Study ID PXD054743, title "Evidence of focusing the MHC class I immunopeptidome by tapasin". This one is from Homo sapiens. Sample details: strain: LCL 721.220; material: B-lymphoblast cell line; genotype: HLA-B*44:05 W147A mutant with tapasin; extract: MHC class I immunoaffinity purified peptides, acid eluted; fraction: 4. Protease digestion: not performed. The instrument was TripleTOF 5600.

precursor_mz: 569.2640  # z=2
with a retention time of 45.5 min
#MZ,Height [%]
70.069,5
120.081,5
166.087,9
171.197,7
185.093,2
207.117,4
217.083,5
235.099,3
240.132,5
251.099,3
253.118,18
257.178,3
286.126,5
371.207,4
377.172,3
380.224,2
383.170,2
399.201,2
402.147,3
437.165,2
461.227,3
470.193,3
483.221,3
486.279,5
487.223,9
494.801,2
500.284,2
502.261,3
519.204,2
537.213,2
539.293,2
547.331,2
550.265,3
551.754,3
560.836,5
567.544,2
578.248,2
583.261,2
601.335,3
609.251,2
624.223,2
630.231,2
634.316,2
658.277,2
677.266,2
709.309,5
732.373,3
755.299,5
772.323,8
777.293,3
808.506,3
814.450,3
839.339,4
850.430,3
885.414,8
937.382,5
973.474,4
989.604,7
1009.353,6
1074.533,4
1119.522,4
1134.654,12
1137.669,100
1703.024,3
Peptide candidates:
1. SEGNVNGNISF (almost certain, 99%)
Chemical formula: C47H72N14O19
Theoretical neutral mass: 1136.5098 Da
Mass error: +3.2 ppm
Matched intensity: 22%
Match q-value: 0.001
From protein: Cholesterol transporter ABCA5 (ABCA5, Q8WWZ7)
Protein positions: 451-461
Precursor neutral mass: 1136.513 Da
Stretches of unproven order: S1-E2, G3-V5, N6-G7
Fragment ions: 166.087 y1; 253.118 y2; 217.083 b2; 487.223 b5; 658.277 b7; 772.323 b8; 885.414 b9; 732.373 y7-18; 470.193 b5-17; 583.261 b6-18; 755.299 b8-17; 399.201 int NGNI; 120.081 imm F